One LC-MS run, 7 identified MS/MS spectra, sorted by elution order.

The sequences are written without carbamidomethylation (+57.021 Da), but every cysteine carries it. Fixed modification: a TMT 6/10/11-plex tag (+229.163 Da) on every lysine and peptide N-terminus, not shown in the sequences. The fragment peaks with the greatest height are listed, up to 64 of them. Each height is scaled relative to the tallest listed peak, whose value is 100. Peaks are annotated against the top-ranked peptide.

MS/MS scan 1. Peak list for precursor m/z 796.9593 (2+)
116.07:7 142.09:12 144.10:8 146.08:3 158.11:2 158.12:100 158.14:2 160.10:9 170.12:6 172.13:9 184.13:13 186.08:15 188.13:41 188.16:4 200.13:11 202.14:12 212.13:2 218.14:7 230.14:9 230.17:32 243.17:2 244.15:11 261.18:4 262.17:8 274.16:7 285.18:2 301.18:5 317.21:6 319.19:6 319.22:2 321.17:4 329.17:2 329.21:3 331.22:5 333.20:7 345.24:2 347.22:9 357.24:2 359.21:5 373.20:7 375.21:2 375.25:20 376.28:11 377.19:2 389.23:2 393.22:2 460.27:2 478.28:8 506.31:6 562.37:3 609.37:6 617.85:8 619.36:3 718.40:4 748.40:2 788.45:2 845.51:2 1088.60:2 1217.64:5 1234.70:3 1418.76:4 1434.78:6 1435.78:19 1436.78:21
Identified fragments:
230.17  whole tag
331.22  a(1)
359.21  b(1)
376.28  y(1)
617.85  y(6)++
619.36  y(3)
748.40  y(4)
788.45  parent-NH3++
845.51  b(3)
1088.60  b(5)
1217.64  b(6)
1234.70  y(6)
Peptide call: EKEENEK
Estimated confidence: 0.90
Other contenders: -
Elemental formula: C60[13C]12H120N13[15N]3O23 | Cleavages seen: 5 of 6 | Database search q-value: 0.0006 | Organism: Mus musculus

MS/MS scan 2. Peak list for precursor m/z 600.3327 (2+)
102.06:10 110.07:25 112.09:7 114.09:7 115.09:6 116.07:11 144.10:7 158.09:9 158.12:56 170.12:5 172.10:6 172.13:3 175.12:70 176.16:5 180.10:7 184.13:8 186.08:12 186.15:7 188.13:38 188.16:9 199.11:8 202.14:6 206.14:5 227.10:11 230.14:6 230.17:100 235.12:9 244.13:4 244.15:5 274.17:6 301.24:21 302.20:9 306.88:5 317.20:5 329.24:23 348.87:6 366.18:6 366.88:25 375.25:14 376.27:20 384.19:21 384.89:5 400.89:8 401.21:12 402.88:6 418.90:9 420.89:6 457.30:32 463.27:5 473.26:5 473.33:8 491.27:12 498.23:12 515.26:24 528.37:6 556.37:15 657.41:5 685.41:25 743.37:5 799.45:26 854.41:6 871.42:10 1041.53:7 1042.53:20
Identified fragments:
102.06  imm(E)
112.09  imm(R-NH3)
158.09  y(1)-NH3
175.12  y(1)
230.17  whole tag
301.24  a(1)
329.24  b(1)
384.19  y(3)-NH3
401.21  y(3)
457.30  b(2)
498.23  y(4)-NH3
515.26  y(4)
528.37  a(3)
556.37  b(3)
657.41  a(4)
685.41  b(4)
743.37  y(6)
799.45  b(5)
871.42  y(7)
Peptide call: VQVENPER
Estimated confidence: 0.99
Other contenders: -
Elemental formula: C48[13C]4H87N14[15N]O17 | Cleavages seen: 6 of 7 | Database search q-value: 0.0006 | Organism: Mus musculus

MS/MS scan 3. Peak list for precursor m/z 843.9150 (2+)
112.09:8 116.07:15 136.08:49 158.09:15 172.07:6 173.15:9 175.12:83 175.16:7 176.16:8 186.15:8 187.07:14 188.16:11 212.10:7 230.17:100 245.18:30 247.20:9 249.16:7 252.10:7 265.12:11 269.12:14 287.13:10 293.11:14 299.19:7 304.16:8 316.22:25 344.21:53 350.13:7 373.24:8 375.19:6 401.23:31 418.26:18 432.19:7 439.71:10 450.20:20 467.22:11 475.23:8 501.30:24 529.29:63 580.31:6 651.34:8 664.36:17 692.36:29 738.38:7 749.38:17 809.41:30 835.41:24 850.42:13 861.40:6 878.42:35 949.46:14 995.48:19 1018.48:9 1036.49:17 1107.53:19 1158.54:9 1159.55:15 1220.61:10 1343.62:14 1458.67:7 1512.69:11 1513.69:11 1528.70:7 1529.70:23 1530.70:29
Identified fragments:
112.09  imm(R-NH3)
136.08  imm(Y)
158.09  y(1)-NH3
175.12  y(1)
187.07  internal-GE
230.17  whole tag
265.12  internal-YE-CO
287.13  y(2)-NH3
293.11  internal-YE
304.16  y(2)
316.22  a(1)
344.21  b(1)
350.13  internal-YGE
373.24  a(2)
401.23  b(2)
450.20  y(3)-NH3
467.22  y(3)
501.30  a(3)
529.29  b(3)
580.31  y(4)
651.34  y(5)
664.36  a(4)
692.36  b(4)
738.38  y(6)
749.38  b(5)
809.41  y(7)
835.41  parent-NH3++
850.42  a(6)
861.40  b(6)-NH3
878.42  b(6)
949.46  b(7)
995.48  y(9)
1018.48  b(8)-H2O
1036.49  b(8)
1107.53  b(9)
1158.54  y(10)
1220.61  b(10)
1343.62  y(12)
Peptide call: NGQYGEASALYER
Estimated confidence: 0.99
Other contenders: -
Elemental formula: C70[13C]4H112N19[15N]O25 | Cleavages seen: 12 of 12 | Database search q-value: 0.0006 | Organism: Mus musculus

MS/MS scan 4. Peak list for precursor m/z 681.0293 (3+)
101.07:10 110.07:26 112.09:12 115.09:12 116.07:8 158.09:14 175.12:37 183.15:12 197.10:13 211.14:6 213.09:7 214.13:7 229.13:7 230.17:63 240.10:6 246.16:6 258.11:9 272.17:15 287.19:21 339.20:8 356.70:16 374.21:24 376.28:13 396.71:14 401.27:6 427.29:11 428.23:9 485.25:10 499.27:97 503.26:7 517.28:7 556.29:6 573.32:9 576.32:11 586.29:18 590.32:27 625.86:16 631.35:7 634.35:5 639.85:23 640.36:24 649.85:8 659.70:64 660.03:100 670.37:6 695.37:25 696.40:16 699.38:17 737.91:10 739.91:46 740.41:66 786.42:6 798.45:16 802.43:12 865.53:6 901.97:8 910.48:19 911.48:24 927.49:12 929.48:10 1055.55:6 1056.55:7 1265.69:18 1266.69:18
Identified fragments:
101.07  imm(Q)
112.09  imm(R-NH3)
158.09  y(1)-NH3
175.12  y(1)
229.13  y(2)-NH3
230.17  whole tag
246.16  y(2)
287.19  b(1)
339.20  internal-PLQ
356.70  b(5)++
374.21  y(3)
396.71  b(6)-NH3++
485.25  y(4)-H2O
499.27  b(3)
503.26  y(4)
517.28  b(8)-NH3++
556.29  b(4)
586.29  y(5)-CH4SO
590.32  b(9)++
639.85  b(10)++
640.36  b(10)++ iso1
659.70  parent-CH4SO+++
660.03  parent-CH4SO+++ iso1
695.37  b(5)-NH3
696.40  b(11)++
699.38  y(6)-CH4SO
798.45  y(7)-CH4SO
927.49  y(8)-CH4SO
1055.55  y(9)-CH4SO
1056.55  y(9)-CH4SO iso1
1265.69  y(11)-CH4SO
1266.69  y(11)-CH4SO iso1
Peptide call: GPDGRPLQEVIM[Oxidation]EQAR
Estimated confidence: 0.99
Other contenders: -
Elemental formula: C83[13C]4H146N25[15N]O28S | Cleavages seen: 11 of 15 | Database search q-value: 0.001 | Organism: Mus musculus

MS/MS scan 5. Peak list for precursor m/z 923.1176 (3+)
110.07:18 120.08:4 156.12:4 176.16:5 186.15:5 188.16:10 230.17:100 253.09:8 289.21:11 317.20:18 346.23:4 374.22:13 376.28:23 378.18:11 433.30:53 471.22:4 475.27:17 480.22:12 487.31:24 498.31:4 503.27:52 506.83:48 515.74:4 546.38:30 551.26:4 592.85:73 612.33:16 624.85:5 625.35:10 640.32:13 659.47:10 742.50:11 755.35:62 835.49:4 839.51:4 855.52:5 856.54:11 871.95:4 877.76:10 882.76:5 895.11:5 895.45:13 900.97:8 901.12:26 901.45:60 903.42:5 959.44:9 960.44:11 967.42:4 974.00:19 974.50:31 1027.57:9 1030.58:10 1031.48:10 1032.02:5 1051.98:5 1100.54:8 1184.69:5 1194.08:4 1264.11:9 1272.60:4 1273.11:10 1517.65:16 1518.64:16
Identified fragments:
110.07  imm(H)
120.08  imm(F)
230.17  whole tag
289.21  a(1)
317.20  b(1)
346.23  a(2)
374.22  b(2)
376.28  y(1)
378.18  b(5)++
433.30  y(2)
471.22  b(7)-H2O++
475.27  a(3)
480.22  b(7)++
503.27  b(3)
515.74  b(8)++
546.38  y(3)
551.26  b(9)++
612.33  a(4)
640.32  b(4)
659.47  y(4)
755.35  b(5)
959.44  b(7)
960.44  b(7) iso1
1517.65  b(13)-H2O
1518.64  b(13)-H2O iso1
Peptide call: SGEHDFGAAFDGDGDRNMILGK
Estimated confidence: 0.90
Other contenders: -
Elemental formula: C113[13C]8H185N31[15N]2O39S | Cleavages seen: 12 of 21 | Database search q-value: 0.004 | Organism: Mus musculus

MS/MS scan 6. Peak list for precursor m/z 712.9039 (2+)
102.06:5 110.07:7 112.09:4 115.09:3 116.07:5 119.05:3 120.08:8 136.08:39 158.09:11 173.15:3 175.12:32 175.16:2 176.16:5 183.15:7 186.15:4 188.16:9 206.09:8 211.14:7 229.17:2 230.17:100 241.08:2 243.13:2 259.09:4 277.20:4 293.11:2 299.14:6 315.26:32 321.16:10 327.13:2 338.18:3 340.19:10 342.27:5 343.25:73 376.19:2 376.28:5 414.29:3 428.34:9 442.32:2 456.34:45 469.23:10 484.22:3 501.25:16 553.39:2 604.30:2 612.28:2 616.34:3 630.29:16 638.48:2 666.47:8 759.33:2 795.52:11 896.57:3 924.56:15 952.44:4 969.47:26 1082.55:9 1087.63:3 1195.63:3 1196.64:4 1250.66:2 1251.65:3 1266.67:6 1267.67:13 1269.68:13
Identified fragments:
102.06  imm(E)
112.09  imm(R-NH3)
136.08  imm(Y)
158.09  y(1)-NH3
175.12  y(1)
183.15  internal-LP-CO
211.14  internal-LP
230.17  whole tag
241.08  internal-EE-H2O
243.13  internal-LE
259.09  internal-EE
293.11  internal-EY
299.14  internal-YY-CO
315.26  a(1)
321.16  y(2)-NH3
327.13  internal-YY
338.18  y(2)
340.19  internal-PLE
343.25  b(1)
428.34  a(2)
456.34  b(2)
469.23  internal-PLEE
484.22  y(3)-NH3
501.25  y(3)
553.39  b(3)
612.28  y(4)-H2O
630.29  y(4)
638.48  a(4)
666.47  b(4)
759.33  y(5)
795.52  b(5)
896.57  a(6)
924.56  b(6)
952.44  y(7)-NH3
969.47  y(7)
1082.55  y(8)
1087.63  b(7)
Peptide call: LLPLEEYYR
Estimated confidence: 0.99
Other contenders: -
Elemental formula: C65[13C]4H106N13[15N]O18 | Cleavages seen: 8 of 8 | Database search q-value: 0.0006 | Organism: Mus musculus

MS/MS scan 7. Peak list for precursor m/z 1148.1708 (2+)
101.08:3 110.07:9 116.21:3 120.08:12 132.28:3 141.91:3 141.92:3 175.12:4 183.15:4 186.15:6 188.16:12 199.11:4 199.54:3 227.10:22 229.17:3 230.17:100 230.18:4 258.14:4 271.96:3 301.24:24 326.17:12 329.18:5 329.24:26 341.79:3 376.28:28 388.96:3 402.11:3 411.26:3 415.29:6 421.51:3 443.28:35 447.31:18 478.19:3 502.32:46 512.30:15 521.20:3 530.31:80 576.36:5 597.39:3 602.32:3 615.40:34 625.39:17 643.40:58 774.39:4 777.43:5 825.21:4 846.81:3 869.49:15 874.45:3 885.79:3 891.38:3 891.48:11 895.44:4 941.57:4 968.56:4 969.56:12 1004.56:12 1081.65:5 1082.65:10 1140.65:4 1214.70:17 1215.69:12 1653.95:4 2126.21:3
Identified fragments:
199.11  internal-PE-CO
227.10  internal-PE
230.17  whole tag
301.24  a(1)
326.17  internal-PEV
329.24  b(1)
376.28  y(1)
415.29  a(2)
443.28  b(2)
447.31  y(2)
502.32  a(3)
512.30  b(3)-H2O
530.31  b(3)
576.36  y(3)
615.40  a(4)
625.39  b(4)-H2O
643.40  b(4)
777.43  y(5)
869.49  b(6)
874.45  y(6)-NH3
891.48  y(6)
968.56  b(7)
1004.56  y(7)
1081.65  b(8)
1214.70  y(9)
Peptide call: VNSLPEVLPILNSNEAK
Estimated confidence: 0.99
Other contenders: -
Elemental formula: C97[13C]8H177N23[15N]2O31 | Cleavages seen: 13 of 16 | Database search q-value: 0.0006

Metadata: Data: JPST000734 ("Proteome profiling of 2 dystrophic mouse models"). The sample is from Mus musculus. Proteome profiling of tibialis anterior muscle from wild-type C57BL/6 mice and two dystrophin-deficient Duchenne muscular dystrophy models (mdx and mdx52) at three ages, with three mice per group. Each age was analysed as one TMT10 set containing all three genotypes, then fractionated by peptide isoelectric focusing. Digestion: trypsin. The mass spectrometer used was Q Exactive, with HCD as the fragmentation method.